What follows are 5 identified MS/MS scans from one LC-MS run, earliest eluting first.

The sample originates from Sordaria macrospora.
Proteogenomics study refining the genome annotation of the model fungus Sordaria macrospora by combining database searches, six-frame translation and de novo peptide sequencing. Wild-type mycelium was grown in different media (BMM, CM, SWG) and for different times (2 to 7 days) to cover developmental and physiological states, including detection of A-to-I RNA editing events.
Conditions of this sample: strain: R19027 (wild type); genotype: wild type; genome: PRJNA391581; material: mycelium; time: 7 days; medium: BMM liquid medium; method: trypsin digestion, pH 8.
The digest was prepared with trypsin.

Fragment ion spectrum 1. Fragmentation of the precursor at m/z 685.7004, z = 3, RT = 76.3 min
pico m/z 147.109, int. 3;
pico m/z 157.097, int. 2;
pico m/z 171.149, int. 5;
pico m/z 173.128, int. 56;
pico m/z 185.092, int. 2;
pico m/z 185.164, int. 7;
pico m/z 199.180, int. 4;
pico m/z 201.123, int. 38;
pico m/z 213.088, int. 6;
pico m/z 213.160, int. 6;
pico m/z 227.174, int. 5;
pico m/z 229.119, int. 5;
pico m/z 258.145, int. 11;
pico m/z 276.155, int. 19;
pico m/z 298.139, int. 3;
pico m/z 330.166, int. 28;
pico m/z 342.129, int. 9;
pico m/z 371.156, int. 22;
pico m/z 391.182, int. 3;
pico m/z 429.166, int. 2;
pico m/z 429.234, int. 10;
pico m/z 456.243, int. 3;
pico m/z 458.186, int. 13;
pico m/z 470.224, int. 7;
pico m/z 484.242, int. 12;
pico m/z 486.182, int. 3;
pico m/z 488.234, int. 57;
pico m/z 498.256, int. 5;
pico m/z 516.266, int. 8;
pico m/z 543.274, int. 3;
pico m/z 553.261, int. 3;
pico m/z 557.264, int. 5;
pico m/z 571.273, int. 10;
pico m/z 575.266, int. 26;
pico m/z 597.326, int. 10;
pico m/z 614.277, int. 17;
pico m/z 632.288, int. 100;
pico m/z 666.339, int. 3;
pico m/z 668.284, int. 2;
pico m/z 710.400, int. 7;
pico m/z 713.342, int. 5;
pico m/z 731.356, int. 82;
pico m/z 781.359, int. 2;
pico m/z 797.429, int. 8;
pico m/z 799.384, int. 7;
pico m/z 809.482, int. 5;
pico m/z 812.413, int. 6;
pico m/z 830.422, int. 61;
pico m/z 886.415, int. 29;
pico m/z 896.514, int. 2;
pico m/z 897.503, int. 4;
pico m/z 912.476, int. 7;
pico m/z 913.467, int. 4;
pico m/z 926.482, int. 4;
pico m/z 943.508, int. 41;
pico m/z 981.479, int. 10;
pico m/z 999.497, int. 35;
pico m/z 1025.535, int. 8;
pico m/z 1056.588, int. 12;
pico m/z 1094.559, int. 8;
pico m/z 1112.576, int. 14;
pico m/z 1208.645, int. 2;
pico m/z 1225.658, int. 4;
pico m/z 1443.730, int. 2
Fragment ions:
y(2)+ +EK	276.155
y(3)+ +D	391.182
y(4)+ +P	488.234
y(5)+ +S	575.266
y(6)+ +G	632.288
y(7)+ +V	731.356
y(8)+ +V	830.422
y(9)+ +L	943.508
y(10)+ +I	1056.588
b(2)+ +TV	201.123
b(3)+ +E	330.166
b(4)+ +V	429.234
b(5)+ +S	516.266
b(9)+	886.415
b(10)+ +I	999.497
b(11)+ +I	1112.576
b(12)+ +L	1225.658
y(2)-H2O+	258.145
y(4)-H2O+	470.224
y(6)-H2O+	614.277
y(7)-H2O+	713.342
y(8)-H2O+	812.413
y(9)-NH3+	926.482
b(5)-H2O+	498.256
b(10)-H2O+	981.479
a(2)+	173.128
VG internal	157.097
SP internal	185.092
LV-CO internal	185.164
II-CO internal	199.180
PD internal	213.088
LV internal	213.160
II internal	227.174
VE internal	229.119
PDE internal	342.129
PTGD internal	371.156
PTGDI internal	484.242
PTGDII internal	597.326
Top candidate: TVEVSPTGDIILVVGSPDEK
Estimated confidence: confident
Not ruled out: n/a
Molecular formula: C90H151N21O33; Theoretical neutral mass: 2054.0783 Da; Source protein: BTB domain-containing protein (SMACR_08971, A0A8S8ZC95)

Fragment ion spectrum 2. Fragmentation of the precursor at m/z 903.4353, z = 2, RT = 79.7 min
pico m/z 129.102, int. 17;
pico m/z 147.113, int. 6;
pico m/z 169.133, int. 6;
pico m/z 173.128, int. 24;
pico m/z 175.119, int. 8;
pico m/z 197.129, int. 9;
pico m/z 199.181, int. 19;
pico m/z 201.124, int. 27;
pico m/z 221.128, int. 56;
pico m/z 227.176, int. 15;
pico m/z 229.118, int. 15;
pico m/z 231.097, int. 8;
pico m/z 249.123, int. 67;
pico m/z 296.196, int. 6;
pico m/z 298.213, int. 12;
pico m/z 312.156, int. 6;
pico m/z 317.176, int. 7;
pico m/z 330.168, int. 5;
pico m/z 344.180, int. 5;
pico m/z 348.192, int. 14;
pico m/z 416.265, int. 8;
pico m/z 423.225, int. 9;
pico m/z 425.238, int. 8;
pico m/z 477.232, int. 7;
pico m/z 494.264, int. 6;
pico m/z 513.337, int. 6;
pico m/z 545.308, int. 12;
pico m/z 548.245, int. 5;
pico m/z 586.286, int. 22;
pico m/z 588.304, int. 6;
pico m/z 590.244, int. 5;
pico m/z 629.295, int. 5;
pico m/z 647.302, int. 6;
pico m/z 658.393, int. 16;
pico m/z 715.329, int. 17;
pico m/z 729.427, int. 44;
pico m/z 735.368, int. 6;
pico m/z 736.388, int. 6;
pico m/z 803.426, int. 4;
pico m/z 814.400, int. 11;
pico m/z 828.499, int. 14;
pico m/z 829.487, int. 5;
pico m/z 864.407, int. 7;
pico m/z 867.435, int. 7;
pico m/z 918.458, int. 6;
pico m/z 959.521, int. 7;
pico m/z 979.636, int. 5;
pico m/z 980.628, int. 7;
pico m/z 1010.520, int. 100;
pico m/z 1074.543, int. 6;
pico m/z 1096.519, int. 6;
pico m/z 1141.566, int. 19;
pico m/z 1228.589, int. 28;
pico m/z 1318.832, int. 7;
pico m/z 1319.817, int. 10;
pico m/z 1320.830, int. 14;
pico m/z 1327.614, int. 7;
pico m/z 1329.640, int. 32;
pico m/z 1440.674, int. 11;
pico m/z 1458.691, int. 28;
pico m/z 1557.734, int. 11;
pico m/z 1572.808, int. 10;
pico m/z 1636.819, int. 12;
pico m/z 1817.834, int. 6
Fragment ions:
y(1)+ +K	147.113
y(3)+ +FE	423.225
y(4)+ +Y	586.286
y(5)+ +E	715.329
y(6)+ +V	814.400
y(8)+ +PV	1010.520
y(9)+ +M	1141.566
y(10)+ +S	1228.589
y(11)+ +T	1329.640
y(12)+ +E	1458.691
b(2)+ +TF	249.123
b(3)+ +V	348.192
b(4)+ +E	477.232
y(1)-H2O+	129.102
y(12)-H2O+	1440.674
b(6)-H2O+	647.302
a(2)+	221.128
PV-CO internal	169.133
PV internal	197.129
VE internal	229.118
ET internal	231.097
PVV internal	296.196
VET-H2O internal	312.156
VET internal	330.168
PVVE internal	425.238
PVVEY internal	588.304
PVVEYF internal	735.368
Top candidate: TFVETSMPVVEYFEK
Estimated confidence: confident
Not ruled out: n/a
Molecular formula: C84H124N16O26S; Theoretical neutral mass: 1804.8593 Da; Source protein: Uridylate kinase (SMACR_00632, A0A8S8ZXP7)
Probably co-isolated: SIVTM(ox)DVKPWDDETDMVALEAAVR (3+, m/z 903.10): y(1)+ 175.119, b(2)+ 201.124, y(4)+ 416.265, y(5)+ 545.308, y(6)+ 658.393, y(7)+ 729.427, y(8)+ 828.499, y(16)+ 1817.834

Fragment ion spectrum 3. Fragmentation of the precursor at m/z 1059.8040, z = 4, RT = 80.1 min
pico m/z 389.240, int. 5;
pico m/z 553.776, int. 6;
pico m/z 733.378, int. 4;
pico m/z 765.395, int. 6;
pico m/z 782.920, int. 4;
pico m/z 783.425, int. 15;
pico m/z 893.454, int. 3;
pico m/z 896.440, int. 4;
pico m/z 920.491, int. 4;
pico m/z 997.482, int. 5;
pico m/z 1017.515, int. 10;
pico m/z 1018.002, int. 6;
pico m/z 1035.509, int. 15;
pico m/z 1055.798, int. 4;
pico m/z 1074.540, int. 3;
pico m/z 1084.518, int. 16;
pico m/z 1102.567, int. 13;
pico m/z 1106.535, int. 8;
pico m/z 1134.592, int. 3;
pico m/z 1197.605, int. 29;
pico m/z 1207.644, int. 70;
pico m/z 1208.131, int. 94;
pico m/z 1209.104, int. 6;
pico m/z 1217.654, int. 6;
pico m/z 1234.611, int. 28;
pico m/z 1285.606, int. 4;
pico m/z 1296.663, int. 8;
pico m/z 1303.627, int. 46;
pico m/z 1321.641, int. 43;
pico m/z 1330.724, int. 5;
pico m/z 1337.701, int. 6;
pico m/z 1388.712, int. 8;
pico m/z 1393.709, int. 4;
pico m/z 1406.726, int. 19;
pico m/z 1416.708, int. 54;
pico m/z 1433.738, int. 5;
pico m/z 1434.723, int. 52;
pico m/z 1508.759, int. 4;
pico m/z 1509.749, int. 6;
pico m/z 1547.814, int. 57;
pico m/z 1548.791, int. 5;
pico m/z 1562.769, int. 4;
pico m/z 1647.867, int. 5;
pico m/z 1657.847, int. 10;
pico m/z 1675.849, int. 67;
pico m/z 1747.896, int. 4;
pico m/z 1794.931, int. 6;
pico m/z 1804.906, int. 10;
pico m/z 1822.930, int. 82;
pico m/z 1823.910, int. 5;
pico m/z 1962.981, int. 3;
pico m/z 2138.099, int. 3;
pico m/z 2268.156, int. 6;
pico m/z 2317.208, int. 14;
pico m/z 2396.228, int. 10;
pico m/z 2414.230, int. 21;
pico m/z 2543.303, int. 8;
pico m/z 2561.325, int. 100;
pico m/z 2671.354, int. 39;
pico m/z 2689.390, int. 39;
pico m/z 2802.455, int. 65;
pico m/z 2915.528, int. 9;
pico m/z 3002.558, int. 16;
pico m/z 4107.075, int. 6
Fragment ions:
y(3)+ +LEK	389.240
y(6)+ +NTE	733.378
y(7)+ +Y	896.440
y(8)+ +T	997.482
y(9)+ +S	1084.518
y(10)+ +L	1197.605
y(11)+ +V	1296.663
y(12)+ +H	1433.738
y(13)+ +E	1562.769
y(15)+ +GK	1747.896
y(17)+ +QS	1962.981
y(18)++ +A	1017.515
y(20)++ +GL	1102.567
y(21)+ +I	2317.208
y(22)+ +P	2414.230
y(22)++	1207.644
y(23)+ +F	2561.325
y(24)+ +Q	2689.390
y(25)+ +I	2802.455
y(26)+ +I	2915.528
y(27)+ +S	3002.558
b(7)+	783.425
b(8)+ +H	920.491
b(9)+ +D	1035.509
b(10)+ +A	1106.535
b(10)++	553.776
b(11)+ +Q	1234.611
b(12)+ +S	1321.641
b(13)+ +I	1434.723
b(14)+ +I	1547.814
b(15)+ +Q	1675.849
b(16)+ +F	1822.930
b(25)++	1337.701
y(22)-H2O+	2396.228
y(23)-H2O+	2543.303
y(24)-H2O+	2671.354
b(12)-H2O+	1303.627
b(13)-H2O+	1416.708
b(14)-H2O++	765.395
b(15)-H2O+	1657.847
b(16)-H2O+	1804.906
b(26)-NH3++	1393.709
a(13)+	1406.726
a(15)+	1647.867
a(16)+	1794.931
Top candidate: KPTDELVHDAQSIIQFPIGLAQSGKEHVLSTYNTELEK
Estimated confidence: confident
Not ruled out: n/a
Molecular formula: C188H299N49O62; Theoretical neutral mass: 4235.1750 Da; Source protein: CAP20 protein (SMACR_08248, A0A8S8ZSI2)

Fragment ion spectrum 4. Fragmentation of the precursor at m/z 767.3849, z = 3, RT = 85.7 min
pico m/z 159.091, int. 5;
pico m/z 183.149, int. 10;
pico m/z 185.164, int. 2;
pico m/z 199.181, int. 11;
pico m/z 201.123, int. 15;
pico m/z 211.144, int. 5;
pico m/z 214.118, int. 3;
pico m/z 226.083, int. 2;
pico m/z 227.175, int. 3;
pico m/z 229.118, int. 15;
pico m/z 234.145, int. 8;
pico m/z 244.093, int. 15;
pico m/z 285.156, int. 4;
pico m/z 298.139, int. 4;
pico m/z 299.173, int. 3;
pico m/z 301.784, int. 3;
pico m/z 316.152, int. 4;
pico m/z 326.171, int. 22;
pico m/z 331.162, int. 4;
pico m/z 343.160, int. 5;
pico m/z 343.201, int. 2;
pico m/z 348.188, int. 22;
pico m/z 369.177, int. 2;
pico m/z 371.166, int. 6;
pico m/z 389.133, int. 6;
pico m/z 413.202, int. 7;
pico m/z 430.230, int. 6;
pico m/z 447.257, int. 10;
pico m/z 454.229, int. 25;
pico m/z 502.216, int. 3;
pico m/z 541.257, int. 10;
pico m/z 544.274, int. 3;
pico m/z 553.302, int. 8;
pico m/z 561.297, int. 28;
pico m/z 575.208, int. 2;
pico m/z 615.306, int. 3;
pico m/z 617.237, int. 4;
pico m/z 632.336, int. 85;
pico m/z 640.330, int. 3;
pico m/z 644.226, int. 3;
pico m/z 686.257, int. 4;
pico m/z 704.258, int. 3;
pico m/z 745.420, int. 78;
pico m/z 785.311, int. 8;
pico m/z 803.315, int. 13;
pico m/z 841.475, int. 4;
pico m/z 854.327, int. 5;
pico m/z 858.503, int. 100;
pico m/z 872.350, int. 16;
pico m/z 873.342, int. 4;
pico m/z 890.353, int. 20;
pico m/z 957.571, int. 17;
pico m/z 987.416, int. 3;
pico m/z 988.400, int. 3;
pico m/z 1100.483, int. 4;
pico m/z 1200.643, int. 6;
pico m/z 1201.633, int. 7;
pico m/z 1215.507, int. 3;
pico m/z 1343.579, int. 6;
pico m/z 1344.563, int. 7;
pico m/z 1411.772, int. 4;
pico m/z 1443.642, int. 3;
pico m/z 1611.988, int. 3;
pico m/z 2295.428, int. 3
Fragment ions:
y(2)+ +SK	234.145
y(3)+ +N	348.188
y(4)+ +V	447.257
y(5)+ +N	561.297
y(6)+ +A	632.336
y(7)+ +I	745.420
y(8)+ +L	858.503
y(9)+ +V	957.571
y(11)+ +DQ	1200.643
b(2)+ +VE	229.118
b(3)+ +S	316.152
b(5)+ +AD	502.216
b(6)+ +D	617.237
b(7)+ +W	803.315
b(8)+ +S	890.353
b(9)+ +P	987.416
b(10)+ +I	1100.483
b(11)+ +D	1215.507
b(12)+ +Q	1343.579
y(3)-NH3+	331.162
y(4)-NH3+	430.230
y(5)-NH3+	544.274
y(6)-NH3+	615.306
y(8)-NH3+	841.475
b(3)-H2O+	298.139
b(4)-H2O+	369.177
b(7)-H2O+	785.311
b(8)-H2O+	872.350
a(2)+	201.123
PI-CO internal	183.149
LI-CO internal	199.181
PI internal	211.144
NV internal	214.118
LI internal	227.175
DQ internal	244.093
ANV internal	285.156
IAN internal	299.173
PID internal	326.171
DQV internal	343.160
SADD internal	389.133
SPID internal	413.202
PIDQ internal	454.229
PIDQV internal	553.302
imm W	159.091
Top candidate: VESADDWSPIDQVLIANVNSK
Estimated confidence: confident
Not ruled out: n/a
Molecular formula: C100H158N26O36; Theoretical neutral mass: 2299.1332 Da; Source protein: [acyl-carrier-protein] S-malonyltransferase (SMACR_06184, A0A8S8ZVA3)

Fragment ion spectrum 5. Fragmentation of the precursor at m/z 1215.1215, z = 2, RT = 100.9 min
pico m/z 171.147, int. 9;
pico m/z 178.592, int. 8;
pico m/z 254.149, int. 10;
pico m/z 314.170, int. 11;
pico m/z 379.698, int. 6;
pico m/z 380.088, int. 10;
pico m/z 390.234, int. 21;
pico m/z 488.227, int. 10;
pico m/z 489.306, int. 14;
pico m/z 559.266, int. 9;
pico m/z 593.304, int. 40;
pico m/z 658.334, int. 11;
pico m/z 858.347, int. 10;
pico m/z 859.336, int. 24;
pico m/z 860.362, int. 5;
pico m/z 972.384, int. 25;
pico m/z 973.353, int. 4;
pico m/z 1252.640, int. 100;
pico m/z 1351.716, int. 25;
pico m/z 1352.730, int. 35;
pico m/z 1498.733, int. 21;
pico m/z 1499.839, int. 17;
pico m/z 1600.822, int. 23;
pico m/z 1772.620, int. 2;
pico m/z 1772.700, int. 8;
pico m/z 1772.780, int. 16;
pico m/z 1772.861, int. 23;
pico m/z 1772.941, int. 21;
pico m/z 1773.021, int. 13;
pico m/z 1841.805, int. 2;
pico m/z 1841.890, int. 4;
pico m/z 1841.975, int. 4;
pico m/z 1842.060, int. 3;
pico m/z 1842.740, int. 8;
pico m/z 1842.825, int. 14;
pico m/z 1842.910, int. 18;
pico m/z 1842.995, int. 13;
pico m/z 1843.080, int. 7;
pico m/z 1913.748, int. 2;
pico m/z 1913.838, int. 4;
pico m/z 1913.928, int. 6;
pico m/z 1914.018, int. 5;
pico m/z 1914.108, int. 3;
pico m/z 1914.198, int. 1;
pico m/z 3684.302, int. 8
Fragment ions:
y(4)+	390.234
y(5)+ +V	489.306
y(12)+	1252.640
y(13)+ +V	1351.716
y(18)+	1842.910
y(19)+ +A	1913.928
b(3)+ +VVD	314.170
b(7)+	658.334
b(18)+	1841.890
a(2)+	171.147
y(13)+ M+1	1352.730
Top candidate: VVDTTAAGDTFVGMYALEVVTAAK
Estimated confidence: fairly confident
Not ruled out: n/a
Molecular formula: C108H173N25O36S; Theoretical neutral mass: 2428.2196 Da; Source protein: Ribokinase (SMACR_01807, A0A8S9A899)